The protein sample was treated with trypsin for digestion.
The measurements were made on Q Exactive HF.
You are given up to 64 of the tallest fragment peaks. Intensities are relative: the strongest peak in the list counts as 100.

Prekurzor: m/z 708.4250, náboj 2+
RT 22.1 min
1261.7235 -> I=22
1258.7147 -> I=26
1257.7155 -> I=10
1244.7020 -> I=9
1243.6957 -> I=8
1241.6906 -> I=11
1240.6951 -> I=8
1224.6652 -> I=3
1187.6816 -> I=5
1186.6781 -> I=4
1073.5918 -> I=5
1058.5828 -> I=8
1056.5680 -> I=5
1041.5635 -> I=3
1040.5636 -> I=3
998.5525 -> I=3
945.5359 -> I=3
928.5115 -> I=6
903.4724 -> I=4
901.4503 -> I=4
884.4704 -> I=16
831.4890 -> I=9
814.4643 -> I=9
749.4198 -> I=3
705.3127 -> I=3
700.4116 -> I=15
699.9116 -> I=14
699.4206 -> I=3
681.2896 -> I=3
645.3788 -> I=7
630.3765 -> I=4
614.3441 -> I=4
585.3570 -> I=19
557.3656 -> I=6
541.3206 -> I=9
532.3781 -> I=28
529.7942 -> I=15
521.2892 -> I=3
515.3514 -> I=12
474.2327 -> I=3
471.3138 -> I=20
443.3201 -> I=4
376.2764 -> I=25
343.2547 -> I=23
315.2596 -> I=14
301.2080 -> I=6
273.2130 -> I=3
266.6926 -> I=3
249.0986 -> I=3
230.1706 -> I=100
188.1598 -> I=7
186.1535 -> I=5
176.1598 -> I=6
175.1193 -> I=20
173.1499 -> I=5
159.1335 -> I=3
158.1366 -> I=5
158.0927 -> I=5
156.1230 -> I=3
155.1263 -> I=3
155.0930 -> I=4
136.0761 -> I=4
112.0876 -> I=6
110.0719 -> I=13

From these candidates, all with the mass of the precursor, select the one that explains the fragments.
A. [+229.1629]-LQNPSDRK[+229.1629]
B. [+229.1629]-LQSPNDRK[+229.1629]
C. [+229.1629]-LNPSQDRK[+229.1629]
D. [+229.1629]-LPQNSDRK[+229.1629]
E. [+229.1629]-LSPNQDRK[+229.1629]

A = [+229.1629]-LQNPSDRK[+229.1629]. In terms of matched b and y ions, the counts are 10 for A, 8 for B, 6 for C, 6 for D and 6 for E.

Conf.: very high
Annotation: 112.09 [imm R-NH3] | 230.17 [tag ion] | 315.26 [a1+] | 343.25 [b1+] | 376.28 [y1+] | 443.32 [a2+] | 471.31 [b2+] | 515.35 [y2-NH3+] | 532.38 [y2+] | 557.37 [a3+] | 585.36 [b3+] | 630.38 [y3-NH3+] | 699.42 [precursor-H2O++] | 699.91 [precursor-NH3++] | 700.41 [precursor-NH3++ iso1] | 814.46 [y5-NH3+] | 831.49 [y5+] | 884.47 [b6+] | 928.51 [y6-NH3+] | 945.54 [y6+] | 1040.56 [b7+] | 1041.56 [b7+ iso1] | 1056.57 [y7-NH3+] | 1073.59 [y7+]